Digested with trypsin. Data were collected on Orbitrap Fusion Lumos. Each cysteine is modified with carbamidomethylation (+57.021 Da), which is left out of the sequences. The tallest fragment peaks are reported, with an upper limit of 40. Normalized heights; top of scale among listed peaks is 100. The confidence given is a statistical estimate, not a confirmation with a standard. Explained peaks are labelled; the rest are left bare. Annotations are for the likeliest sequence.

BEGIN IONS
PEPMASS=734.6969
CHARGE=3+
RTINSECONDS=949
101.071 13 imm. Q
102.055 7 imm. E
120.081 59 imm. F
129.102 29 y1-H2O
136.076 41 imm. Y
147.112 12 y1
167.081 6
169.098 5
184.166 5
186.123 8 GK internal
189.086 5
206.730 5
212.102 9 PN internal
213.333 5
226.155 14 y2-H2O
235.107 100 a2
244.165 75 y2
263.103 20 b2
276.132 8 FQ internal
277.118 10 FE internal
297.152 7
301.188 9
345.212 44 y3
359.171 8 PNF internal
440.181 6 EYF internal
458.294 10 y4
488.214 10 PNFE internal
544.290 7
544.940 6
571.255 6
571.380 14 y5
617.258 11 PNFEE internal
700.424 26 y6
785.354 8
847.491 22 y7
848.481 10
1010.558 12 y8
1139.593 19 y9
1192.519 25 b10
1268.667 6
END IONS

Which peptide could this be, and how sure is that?
DFQGKPNFEEYFEILTPK
ID confidence: very high, 99%